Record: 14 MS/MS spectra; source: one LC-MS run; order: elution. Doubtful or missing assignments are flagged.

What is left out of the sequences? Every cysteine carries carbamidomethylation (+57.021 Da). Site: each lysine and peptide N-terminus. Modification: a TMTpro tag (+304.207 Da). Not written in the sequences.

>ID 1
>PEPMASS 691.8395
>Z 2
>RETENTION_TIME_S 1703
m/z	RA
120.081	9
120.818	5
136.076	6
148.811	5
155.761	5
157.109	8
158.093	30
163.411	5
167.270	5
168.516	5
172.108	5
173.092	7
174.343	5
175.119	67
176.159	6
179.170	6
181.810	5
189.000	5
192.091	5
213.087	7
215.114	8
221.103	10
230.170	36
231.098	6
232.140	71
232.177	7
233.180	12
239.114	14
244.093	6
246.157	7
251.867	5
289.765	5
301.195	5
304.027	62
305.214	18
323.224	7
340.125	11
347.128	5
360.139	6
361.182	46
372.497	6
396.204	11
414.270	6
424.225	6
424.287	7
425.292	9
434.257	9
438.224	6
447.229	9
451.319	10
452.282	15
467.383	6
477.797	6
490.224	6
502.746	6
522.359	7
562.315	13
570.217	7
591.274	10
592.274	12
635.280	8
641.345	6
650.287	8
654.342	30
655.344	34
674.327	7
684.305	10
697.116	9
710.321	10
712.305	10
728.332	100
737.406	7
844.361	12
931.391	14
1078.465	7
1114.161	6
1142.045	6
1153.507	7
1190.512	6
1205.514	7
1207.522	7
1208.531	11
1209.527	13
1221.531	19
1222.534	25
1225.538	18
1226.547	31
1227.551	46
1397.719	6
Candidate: FSDHTEEGR via the M+1 peak
Certainty: 99%
Chemical formula: C52[13C]7H89N15[15N]2O21
Bond coverage: 7 of 8
From protein: Flavin-containing monooxygenase 3 (Fmo3, Q9EQ76)
Species: Rattus norvegicus
Matched peaks:
120.081: immonium F
157.109: y1-H2O
158.093: y1-NH3
175.119: y1
215.114: y2-NH3
232.140: y2
305.214: tag ion
340.125: internal SDH
360.139: internal TEE
361.182: y3
396.204: b4 2+
424.287: a1
452.282: b1
490.224: y4
591.274: y5
592.274: y5 iso1
654.342: b3
655.344: b3 iso1
710.321: y6-H2O
728.332: y6

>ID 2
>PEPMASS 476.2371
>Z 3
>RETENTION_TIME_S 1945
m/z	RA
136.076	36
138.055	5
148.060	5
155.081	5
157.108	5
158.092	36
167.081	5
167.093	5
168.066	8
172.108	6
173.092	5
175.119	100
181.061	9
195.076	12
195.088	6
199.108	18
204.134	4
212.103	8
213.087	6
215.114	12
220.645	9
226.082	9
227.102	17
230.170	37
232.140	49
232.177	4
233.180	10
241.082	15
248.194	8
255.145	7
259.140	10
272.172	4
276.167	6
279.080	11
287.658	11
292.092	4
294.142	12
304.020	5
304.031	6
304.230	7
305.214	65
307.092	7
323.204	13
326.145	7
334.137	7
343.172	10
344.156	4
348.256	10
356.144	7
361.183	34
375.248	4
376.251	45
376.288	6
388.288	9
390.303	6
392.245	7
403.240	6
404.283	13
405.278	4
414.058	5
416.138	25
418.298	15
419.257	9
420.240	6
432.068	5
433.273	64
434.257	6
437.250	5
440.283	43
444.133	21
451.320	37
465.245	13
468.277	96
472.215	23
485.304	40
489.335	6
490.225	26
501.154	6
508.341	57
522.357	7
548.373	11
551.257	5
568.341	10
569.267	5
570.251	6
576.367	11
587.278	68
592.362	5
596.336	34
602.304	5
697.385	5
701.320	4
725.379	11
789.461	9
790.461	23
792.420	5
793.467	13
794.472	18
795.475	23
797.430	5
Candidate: YQENPEEGR via the M+1 peak
Certainty: 99%
Chemical formula: C54[13C]7H93N15[15N]2O22
Bond coverage: 8 of 8
From protein: Flavin-containing monooxygenase (Fmo5, A6K3B5)
Species: Rattus norvegicus
Matched peaks:
136.076: immonium Y
157.108: y1-H2O
158.092: y1-NH3
175.119: y1
215.114: y2-NH3
232.140: y2
294.142: y5 2+
305.214: tag ion
343.172: y3-H2O
344.156: y3-NH3
356.144: internal PEE
361.183: y3
440.283: a1
468.277: b1
472.215: y4-H2O
490.225: y4
568.341: a2
569.267: y5-H2O
570.251: y5-NH3
587.278: y5
596.336: b2
697.385: a3
701.320: y6
725.379: b3

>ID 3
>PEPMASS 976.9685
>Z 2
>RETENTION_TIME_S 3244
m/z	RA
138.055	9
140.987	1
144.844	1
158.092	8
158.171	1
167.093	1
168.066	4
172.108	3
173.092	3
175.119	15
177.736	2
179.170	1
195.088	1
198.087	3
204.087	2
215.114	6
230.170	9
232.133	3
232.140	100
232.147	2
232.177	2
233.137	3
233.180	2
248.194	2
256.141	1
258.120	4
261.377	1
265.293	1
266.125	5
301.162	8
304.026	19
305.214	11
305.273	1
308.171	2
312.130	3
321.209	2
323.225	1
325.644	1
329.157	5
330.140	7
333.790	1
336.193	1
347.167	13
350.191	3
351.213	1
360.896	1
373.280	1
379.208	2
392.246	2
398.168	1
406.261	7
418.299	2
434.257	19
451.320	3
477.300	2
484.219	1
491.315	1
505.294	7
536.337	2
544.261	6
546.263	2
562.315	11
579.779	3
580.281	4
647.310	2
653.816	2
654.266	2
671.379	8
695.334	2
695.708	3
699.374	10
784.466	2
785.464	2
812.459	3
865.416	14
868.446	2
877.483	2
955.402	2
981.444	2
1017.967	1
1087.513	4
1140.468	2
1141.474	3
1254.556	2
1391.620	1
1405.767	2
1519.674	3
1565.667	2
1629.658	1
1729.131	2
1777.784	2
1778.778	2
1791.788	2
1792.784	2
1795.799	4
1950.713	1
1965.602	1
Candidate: EAGHLCDAFTAQN[Deamidated]GR via the M+1 peak
Certainty: 90%
Chemical formula: C75[13C]7H127N23[15N]2O28S
Bond coverage: 12 of 14
Matched peaks:
158.092: y1-NH3
167.093: internal GH-CO
173.092: internal TA
175.119: y1
195.088: internal GH
215.114: y2-NH3
232.140: y2
266.125: internal AGH
305.214: tag ion
308.171: internal GHL
329.157: y3-H2O
330.140: y3-NH3
347.167: y3
379.208: internal AGHL
406.261: a1
434.257: b1
477.300: a2
505.294: b2
544.261: b7 2+
546.263: y5
562.315: b3
579.779: b8 2+
580.281: b8 2+ iso1
647.310: y6
671.379: a4
699.374: b4
784.466: a5
785.464: a5 iso1
812.459: b5
865.416: y8
1087.513: b7
1140.468: y10
1141.474: y10 iso1

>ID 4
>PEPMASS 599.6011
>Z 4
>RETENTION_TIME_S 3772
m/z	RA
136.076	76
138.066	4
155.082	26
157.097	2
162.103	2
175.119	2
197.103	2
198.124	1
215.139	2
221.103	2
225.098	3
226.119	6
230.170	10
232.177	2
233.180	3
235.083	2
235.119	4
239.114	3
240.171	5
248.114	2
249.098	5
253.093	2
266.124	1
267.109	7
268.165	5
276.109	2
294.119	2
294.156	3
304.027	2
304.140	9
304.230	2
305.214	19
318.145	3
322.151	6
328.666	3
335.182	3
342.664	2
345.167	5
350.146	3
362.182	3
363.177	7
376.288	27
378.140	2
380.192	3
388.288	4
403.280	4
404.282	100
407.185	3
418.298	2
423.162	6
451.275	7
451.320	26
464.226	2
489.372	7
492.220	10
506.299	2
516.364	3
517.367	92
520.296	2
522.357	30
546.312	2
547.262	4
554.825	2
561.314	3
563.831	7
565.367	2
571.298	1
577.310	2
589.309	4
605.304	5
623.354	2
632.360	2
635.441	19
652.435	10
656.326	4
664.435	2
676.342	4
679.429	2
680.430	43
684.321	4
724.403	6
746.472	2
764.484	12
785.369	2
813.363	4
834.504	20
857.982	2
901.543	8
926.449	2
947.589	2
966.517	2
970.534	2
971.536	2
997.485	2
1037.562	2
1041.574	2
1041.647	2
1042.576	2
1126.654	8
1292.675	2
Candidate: VIYPGLPSHPQHELAK via the M+1 peak
Certainty: 99%
Chemical formula: C99[13C]14H178N24[15N]4O28
Bond coverage: 12 of 15
From protein: Cystathionine gamma-lyase (Cth, P18757)
Species: Rattus norvegicus
Matched peaks:
136.076: immonium Y
155.082: internal PG
197.103: internal SH-CO
198.124: internal PQ-CO
225.098: internal SH
226.119: internal PQ
235.119: internal HP
239.114: internal HE-CO
249.098: internal HE-H2O
266.124: internal QH
267.109: internal HE
268.165: internal PGL
304.140: internal PSH-H2O
305.214: tag ion
318.145: internal YPG
322.151: internal PSH
362.182: internal HEL-H2O
363.177: internal HPQ
376.288: a1
380.192: internal HEL
404.282: b1
451.275: y5 2+
451.320: y1
489.372: a2
492.220: internal PQHE
506.299: y6-H2O 2+
517.367: b2
522.357: y2
547.262: internal PSHPQ
554.825: y7-H2O 2+
563.831: y7 2+
589.309: internal PGLPSH
605.304: internal PQHEL
623.354: y8-H2O 2+
632.360: y8 2+
635.441: y3
652.435: a3
676.342: internal PQHELA
680.430: b3
684.321: internal PSHPQH
724.403: y10 2+
746.472: y4-H2O
764.484: y4
834.504: b5
857.982: y13 2+
901.543: y5
947.589: b6
1126.654: y7

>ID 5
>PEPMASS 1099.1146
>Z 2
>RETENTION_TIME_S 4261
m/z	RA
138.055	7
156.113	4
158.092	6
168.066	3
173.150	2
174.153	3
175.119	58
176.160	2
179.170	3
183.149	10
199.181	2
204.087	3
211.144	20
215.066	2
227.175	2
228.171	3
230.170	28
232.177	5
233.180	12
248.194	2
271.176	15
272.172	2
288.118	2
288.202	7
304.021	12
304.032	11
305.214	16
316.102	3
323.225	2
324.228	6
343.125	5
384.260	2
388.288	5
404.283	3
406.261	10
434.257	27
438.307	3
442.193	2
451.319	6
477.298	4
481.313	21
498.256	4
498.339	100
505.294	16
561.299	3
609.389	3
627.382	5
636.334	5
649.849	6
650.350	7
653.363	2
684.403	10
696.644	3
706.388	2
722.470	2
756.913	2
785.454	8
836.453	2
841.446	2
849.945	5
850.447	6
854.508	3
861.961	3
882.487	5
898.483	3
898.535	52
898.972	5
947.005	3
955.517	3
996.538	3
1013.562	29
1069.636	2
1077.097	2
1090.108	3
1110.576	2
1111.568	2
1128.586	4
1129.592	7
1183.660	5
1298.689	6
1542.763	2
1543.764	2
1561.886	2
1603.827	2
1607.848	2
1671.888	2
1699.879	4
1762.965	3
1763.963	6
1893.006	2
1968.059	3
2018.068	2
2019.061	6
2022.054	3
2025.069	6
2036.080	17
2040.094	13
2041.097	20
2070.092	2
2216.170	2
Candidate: EAMKDDITGEPLIR via the M+1 peak
Certainty: 99%
Chemical formula: C83[13C]14H164N20[15N]4O30S
Bond coverage: 12 of 13
From protein: Adenylate kinase 2, mitochondrial (Ak2, P29410)
Species: Rattus norvegicus
Matched peaks:
158.092: y1-NH3
175.119: y1
183.149: internal PL-CO
199.181: internal LI-CO
211.144: internal PL
227.175: internal LI
271.176: y2-NH3
288.118: internal TGE
288.202: y2
305.214: tag ion
324.228: internal PLI
384.260: y3-NH3
406.261: a1
434.257: b1
477.298: a2
481.313: y4-NH3
498.339: y4
505.294: b2
627.382: y5
636.334: b3
684.403: y6
706.388: b7 2+
756.913: b8 2+
785.454: y7
849.945: b10 2+
850.447: b10 2+ iso1
898.535: y8
996.538: y9-NH3
1013.562: y9
1090.108: precursor-NH3 2+
1110.576: y10-H2O
1111.568: y10-NH3
1128.586: y10
1129.592: y10 iso1
1183.660: b5
1298.689: b6
1762.965: y13
1763.963: y13 iso1

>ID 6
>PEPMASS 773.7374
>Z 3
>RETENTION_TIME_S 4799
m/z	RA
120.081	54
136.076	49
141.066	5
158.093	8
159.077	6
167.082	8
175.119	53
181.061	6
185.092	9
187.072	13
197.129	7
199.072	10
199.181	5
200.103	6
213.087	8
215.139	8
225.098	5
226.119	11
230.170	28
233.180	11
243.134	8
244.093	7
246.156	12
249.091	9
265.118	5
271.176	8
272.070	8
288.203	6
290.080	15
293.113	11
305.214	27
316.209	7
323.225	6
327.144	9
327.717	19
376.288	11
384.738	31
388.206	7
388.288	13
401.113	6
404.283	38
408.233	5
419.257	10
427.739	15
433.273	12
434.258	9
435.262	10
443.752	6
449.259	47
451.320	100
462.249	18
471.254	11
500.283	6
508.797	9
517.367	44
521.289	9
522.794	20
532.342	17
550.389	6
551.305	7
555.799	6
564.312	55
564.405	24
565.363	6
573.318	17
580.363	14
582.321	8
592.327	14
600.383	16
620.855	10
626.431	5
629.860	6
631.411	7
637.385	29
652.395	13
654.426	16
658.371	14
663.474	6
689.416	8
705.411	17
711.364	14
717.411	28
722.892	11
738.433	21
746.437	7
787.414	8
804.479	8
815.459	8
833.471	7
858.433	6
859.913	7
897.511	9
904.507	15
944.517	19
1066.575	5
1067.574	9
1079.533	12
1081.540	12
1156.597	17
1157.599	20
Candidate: NYEFFRPDNTEAQLIR via the M+2 peak
Certainty: 99%
Chemical formula: C98[13C]7H158N26[15N]2O31
Bond coverage: 9 of 15
From protein: 6-phosphofructo-2-kinase/fructose-2,6-bisphosphatase 1 (Pfkfb1, P07953)
Species: Rattus norvegicus
Matched peaks:
120.081: immonium F
136.076: immonium Y
158.093: y1-NH3
175.119: y1
271.176: y2-NH3
288.203: y2
305.214: tag ion
419.257: b1
564.312: b2-H2O
582.321: b2
600.383: y5
711.364: b3
858.433: b4
944.517: y8
1156.597: y10
1157.599: y10 iso1

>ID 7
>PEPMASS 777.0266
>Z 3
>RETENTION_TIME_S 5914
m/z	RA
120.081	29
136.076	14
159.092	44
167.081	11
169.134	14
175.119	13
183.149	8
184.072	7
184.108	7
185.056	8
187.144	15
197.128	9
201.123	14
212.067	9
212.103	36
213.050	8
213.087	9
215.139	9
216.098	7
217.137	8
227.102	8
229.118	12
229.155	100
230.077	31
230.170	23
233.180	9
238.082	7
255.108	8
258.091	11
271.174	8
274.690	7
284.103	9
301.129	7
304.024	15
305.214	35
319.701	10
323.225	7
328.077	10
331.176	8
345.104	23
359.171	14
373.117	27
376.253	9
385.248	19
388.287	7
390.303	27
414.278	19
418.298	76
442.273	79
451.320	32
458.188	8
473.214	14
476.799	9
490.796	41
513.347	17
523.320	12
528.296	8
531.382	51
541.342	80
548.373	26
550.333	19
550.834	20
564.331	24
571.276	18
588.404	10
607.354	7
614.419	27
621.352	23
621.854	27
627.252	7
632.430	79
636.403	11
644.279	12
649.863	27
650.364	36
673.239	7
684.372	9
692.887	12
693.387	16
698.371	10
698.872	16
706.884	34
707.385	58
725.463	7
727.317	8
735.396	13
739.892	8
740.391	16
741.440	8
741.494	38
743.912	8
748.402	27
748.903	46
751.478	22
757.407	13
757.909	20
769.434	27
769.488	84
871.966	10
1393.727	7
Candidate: HVPMPCDWNQWNCAPL
Certainty: 50%
Matched peaks:
159.092: immonium W
229.155: y2
271.174: b2 2+
305.214: tag ion
319.701: b3 2+
414.278: a1
442.273: b1
513.347: a2
541.342: b2
571.276: b7 2+
741.440: a4
769.434: b4

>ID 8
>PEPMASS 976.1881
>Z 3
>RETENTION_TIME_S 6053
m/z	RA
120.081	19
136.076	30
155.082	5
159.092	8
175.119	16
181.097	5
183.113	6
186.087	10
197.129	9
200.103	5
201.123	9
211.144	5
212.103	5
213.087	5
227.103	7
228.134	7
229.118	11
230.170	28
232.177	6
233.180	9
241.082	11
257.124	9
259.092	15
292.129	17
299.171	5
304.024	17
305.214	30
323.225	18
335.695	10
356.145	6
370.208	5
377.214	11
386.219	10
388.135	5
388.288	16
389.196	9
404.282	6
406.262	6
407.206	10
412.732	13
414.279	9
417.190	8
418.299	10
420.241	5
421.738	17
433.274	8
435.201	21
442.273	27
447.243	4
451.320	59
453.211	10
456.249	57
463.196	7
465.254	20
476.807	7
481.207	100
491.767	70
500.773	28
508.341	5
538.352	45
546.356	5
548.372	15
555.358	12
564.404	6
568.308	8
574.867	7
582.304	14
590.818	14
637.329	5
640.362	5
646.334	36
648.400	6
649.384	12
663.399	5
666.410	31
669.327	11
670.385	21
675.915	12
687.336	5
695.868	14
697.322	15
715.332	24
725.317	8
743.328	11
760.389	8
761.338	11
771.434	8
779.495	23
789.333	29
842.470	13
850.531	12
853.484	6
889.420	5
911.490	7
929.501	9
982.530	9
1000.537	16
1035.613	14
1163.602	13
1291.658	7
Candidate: HIDTASAYQVEEEIGQAIQSK via the M+1 peak
Certainty: 99%
Chemical formula: C115[13C]14H207N29[15N]4O43
Bond coverage: 17 of 20
Matched peaks:
136.076: immonium Y
186.087: internal GQ
200.103: internal QA
201.123: internal ID-CO
228.134: internal QV
229.118: internal ID
241.082: internal EE-H2O
257.124: internal GQA
259.092: internal EE
292.129: internal YQ
299.171: internal IGQ
305.214: tag ion
335.695: b3 2+
370.208: internal IGQA
377.214: b4-H2O 2+
386.219: b4 2+
388.135: internal EEE
412.732: b5-H2O 2+
414.279: a1
421.738: b5 2+
442.273: b1
451.320: y1
456.249: b6-H2O 2+
465.254: b6 2+
491.767: b7-H2O 2+
500.773: b7 2+
538.352: y2
555.358: b2
582.304: b8 2+
637.329: b9-H2O 2+
646.334: b9 2+
648.400: y3-H2O
649.384: y3-NH3
666.410: y3
670.385: b3
695.868: b10 2+
760.389: b11 2+
771.434: b4
779.495: y4
842.470: b5
850.531: y5
911.490: b6-H2O
929.501: b6
982.530: b7-H2O
1000.537: b7
1035.613: y7
1163.602: b8
1291.658: b9

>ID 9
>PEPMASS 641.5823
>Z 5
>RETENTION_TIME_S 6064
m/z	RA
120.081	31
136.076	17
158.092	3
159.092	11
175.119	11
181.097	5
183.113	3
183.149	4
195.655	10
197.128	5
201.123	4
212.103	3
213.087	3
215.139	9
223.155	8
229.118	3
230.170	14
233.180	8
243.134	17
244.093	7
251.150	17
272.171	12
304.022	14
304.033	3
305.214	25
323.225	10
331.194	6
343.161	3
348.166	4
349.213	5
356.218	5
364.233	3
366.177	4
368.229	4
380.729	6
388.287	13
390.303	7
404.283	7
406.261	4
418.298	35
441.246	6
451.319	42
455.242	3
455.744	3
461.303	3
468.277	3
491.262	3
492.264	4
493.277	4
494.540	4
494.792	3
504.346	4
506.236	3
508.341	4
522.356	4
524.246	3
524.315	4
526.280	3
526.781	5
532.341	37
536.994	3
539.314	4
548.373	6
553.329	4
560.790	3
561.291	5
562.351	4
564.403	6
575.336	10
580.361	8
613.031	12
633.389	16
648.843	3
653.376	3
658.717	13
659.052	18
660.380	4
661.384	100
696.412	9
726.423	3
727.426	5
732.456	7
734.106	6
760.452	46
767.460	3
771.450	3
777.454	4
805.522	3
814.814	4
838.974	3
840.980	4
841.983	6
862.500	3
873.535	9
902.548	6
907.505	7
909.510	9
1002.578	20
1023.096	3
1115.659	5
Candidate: INEVLELLHLDKEQNTKPR via the M+2 peak
Certainty: 50%
Also possible: INEVLELLHLDEKQNTKPR via the M+2 peak (45%)
Matched peaks, assuming the first:
158.092: y1-NH3
175.119: y1
201.123: internal EV-CO
215.139: internal LE-CO
223.155: internal LH-CO
229.118: internal EV
243.134: internal LE
244.093: internal NE
251.150: internal LH
272.171: y2
305.214: tag ion
343.161: internal NEV
356.218: internal LEL
364.233: internal LLH
366.177: internal HLD
390.303: a1
418.298: b1
493.277: internal ELLH
504.346: a2
524.315: y6 2+
532.341: b2
536.994: y8 3+
562.351: internal KE
575.336: y9 3+
613.031: y10 3+
633.389: a3
658.717: y11 3+
659.052: y11 3+ iso1
661.384: b3
696.412: y12 3+
732.456: a4
734.106: y13 3+
760.452: b4
805.522: y4
814.814: y15 3+
862.500: y9 2+
873.535: b5
1002.578: b6
1115.659: b7

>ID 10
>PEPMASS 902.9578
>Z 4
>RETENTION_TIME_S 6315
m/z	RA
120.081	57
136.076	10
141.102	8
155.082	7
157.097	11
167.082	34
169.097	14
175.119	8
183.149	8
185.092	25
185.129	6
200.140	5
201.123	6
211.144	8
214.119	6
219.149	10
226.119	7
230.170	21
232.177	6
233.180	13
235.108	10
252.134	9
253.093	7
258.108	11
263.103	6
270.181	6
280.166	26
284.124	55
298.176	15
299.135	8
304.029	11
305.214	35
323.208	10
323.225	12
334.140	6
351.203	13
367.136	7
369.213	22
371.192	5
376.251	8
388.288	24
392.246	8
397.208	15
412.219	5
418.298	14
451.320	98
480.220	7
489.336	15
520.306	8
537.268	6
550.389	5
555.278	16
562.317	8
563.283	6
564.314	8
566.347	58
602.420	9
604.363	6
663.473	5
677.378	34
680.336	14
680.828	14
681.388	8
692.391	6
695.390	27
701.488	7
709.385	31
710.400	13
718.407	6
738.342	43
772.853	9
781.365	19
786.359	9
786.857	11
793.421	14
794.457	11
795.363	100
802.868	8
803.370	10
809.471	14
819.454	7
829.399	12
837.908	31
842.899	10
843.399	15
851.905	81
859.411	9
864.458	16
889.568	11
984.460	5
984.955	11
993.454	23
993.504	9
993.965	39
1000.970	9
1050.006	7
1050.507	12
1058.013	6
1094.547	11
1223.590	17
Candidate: SQCLAEIEHDN[Deamidated]IPADLPSIAADFVEDK via the M+2 peak
Certainty: 85%
Chemical formula: C145[13C]14H250N34[15N]4O54S
Bond coverage: 10 of 26
From protein: Albumin (Alb, P02770)
Species: Rattus norvegicus
Matched peaks:
120.081: immonium F
258.108: internal AAD
280.166: internal LPS-H2O
284.124: internal PAD
298.176: internal LPS
305.214: tag ion
334.140: internal ADF
369.213: internal PSIA
371.192: internal IAAD
392.246: b1
397.208: internal N[Deamidated]IPA
451.320: y1
520.306: b2
555.278: internal PSIAAD
566.347: y2
677.378: y3-H2O
680.336: b3
695.390: y3
793.421: b4
794.457: y4
864.458: b5
993.504: b6

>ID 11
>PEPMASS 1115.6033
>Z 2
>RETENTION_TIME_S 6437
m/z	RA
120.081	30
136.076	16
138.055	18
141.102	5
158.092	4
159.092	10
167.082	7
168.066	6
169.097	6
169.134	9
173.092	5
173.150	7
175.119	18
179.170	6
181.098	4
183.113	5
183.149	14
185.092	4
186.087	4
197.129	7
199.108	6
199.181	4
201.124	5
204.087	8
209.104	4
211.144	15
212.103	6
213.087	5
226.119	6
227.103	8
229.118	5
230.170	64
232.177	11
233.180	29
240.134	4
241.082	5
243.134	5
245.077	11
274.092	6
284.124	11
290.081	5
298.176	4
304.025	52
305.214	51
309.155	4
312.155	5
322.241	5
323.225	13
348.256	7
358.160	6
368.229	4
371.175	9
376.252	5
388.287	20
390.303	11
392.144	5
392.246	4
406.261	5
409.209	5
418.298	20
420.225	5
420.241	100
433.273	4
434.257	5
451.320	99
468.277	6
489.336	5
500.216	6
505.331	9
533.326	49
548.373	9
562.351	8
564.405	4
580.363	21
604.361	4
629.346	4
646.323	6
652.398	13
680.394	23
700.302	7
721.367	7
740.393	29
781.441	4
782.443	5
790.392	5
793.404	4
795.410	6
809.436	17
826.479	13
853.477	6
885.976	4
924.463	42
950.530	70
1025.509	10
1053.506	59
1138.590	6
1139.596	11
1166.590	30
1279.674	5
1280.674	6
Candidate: DLFEDELIPLCEK via the M+1 peak
Certainty: 99%
Chemical formula: C88[13C]14H163N17[15N]4O31S
Bond coverage: 12 of 12
From protein: APOBEC1 complementation factor (A1cf, Q923K9)
Species: Rattus norvegicus
Matched peaks:
120.081: immonium F
183.149: internal IP-CO
211.144: internal IP
243.134: internal EL
245.077: internal ED
290.081: internal CE
305.214: tag ion
358.160: internal DEL
371.175: internal PLC
392.144: internal FED
392.246: a1
420.241: b1
451.320: y1
500.216: internal PLCE
505.331: a2
533.326: b2
562.351: y2-H2O
580.363: y2
652.398: a3
680.394: b3
740.393: y3
781.441: a4
782.443: a4 iso1
809.436: b4
853.477: y4
924.463: b5
950.530: y5
1025.509: a6
1053.506: b6
1138.590: a7
1139.596: a7 iso1
1166.590: b7
1279.674: b8
1280.674: b8 iso1

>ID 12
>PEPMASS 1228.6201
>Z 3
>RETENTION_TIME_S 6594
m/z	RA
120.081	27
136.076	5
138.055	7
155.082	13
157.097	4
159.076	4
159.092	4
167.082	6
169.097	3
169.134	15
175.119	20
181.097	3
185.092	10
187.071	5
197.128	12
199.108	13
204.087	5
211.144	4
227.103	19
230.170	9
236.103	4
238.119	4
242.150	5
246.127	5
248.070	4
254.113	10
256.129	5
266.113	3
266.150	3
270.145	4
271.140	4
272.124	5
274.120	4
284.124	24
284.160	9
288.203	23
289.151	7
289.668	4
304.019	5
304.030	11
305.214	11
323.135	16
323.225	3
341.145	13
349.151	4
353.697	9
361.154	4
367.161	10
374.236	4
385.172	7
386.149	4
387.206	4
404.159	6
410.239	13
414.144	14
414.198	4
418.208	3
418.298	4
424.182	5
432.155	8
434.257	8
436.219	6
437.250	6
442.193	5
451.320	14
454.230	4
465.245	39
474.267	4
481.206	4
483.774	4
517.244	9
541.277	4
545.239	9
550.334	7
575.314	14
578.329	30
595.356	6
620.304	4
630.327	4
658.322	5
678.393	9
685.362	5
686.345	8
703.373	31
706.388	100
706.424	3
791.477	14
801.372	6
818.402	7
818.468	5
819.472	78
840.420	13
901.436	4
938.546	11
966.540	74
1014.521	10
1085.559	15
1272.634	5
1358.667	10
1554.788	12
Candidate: CIQIFPSSCLLGPEGTPVSWALM[Oxidation]DQTGEIR via the M+1 peak
Certainty: 85%
Chemical formula: C155[13C]7H257N39[15N]2O50S3
Bond coverage: 11 of 29
From protein: Glycine N-acyltransferase-like protein (Glyatl1, B1H250)
Species: Rattus norvegicus
Matched peaks:
120.081: immonium F
155.082: internal GP
157.097: internal PS-CO
159.076: internal GT
159.092: immonium W
167.082: internal PS-H2O
169.134: internal PV-CO
175.119: y1
181.097: internal TP-H2O
185.092: internal PS
187.071: internal EG
197.128: internal PV
199.108: internal TP
227.103: internal PE
238.119: internal GTP-H2O
242.150: internal IQ
246.127: internal CL-CO
248.070: internal SC
254.113: internal PSS-H2O
256.129: internal GTP
266.113: internal GPE-H2O
266.150: internal PVS-H2O
272.124: internal PSS
274.120: internal CL
284.124: internal GPE
284.160: internal PVS
288.203: y2
305.214: tag ion
341.145: internal GPEG
361.154: internal SCL
385.172: internal PEGT
387.206: internal CLL
432.155: internal PSSC
437.250: a1
465.245: b1
474.267: y4
541.277: internal PVSWA
545.239: internal PSSCL
550.334: a2
575.314: y5
578.329: b2
658.322: internal PSSCLL
678.393: a3
685.362: y6-H2O
686.345: y6-NH3
703.373: y6
706.388: b3
791.477: a4
801.372: y7-NH3
818.402: y7
819.472: b4
901.436: y8-CH4SO
938.546: a5
966.540: b5
1014.521: y9-CH4SO
1085.559: y10-CH4SO
1358.667: y12-CH4SO
1554.788: y14-CH4SO

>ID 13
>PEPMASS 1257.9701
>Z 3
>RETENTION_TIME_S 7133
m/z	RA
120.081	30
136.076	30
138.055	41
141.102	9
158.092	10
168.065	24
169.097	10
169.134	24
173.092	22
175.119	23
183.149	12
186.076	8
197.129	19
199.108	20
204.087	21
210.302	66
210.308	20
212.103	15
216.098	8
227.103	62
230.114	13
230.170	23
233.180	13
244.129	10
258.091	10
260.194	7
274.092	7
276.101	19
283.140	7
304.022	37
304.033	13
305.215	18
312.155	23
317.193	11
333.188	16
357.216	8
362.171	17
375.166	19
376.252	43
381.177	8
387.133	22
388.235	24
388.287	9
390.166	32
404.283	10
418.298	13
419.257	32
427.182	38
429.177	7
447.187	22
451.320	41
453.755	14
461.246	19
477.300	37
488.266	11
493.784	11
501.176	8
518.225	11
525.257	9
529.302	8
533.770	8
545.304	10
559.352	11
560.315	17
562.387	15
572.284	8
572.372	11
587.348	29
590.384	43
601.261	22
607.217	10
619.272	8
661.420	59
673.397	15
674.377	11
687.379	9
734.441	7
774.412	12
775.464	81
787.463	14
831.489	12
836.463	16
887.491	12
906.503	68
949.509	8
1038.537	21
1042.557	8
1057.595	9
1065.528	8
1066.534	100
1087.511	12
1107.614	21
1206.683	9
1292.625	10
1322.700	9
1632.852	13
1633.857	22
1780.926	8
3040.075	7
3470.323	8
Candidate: ATIANMCPEYGATAAFFP[Oxidation]VDDVSIAYLVQTGR via the M+3 peak
Certainty: 50%
Also possible: ATIANMCP[Oxidation]EYGATAAFFPVDDVSIAYLVQTGR via the M+3 peak (40%)
From protein: Cytoplasmic aconitate hydratase (Aco1, Q63270)
Species: Rattus norvegicus
Matched peaks, assuming the first:
120.081: immonium F
136.076: immonium Y
158.092: y1-NH3
175.119: y1
212.103: internal GAT-H2O
230.114: internal GAT
244.129: internal ATA
305.215: tag ion
333.188: y3
376.252: b1
387.133: internal CPE
390.166: internal PEY
447.187: internal PEYG
461.246: y4
477.300: b2
518.225: internal PEYGA
545.304: y10-H2O 2+
560.315: y5
562.387: a3
572.372: b3-H2O
590.384: b3
619.272: internal PEYGAT
661.420: b4
673.397: y6
775.464: b5
836.463: y7
906.503: b6
1038.537: a7
1066.534: b7
1107.614: y10
1206.683: y11
1292.625: b9

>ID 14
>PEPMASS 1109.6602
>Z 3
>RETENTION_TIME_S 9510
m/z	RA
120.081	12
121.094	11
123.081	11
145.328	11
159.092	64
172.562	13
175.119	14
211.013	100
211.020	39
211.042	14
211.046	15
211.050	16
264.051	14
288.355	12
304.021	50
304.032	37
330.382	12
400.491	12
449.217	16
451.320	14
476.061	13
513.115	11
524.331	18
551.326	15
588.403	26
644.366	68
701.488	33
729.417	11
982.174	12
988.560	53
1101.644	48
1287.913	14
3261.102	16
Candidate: GLLIGDDLWAVVIFTAIFLLLVDLVHR via the M+1 peak
Certainty: 60%
Matched peaks:
120.081: immonium F
159.092: immonium W
175.119: y1
524.331: y4
588.403: b3
701.488: b4
988.560: b7
1101.644: b8

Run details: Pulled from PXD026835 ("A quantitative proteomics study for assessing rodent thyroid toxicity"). The sample was obtained from Rattus norvegicus. The sample: strain: Wistar (RjHan:WI), male; material: liver; fraction: 2. The digesting enzyme was trypsin. Spectra were acquired by HCD fragmentation; the instrument was Q Exactive HF.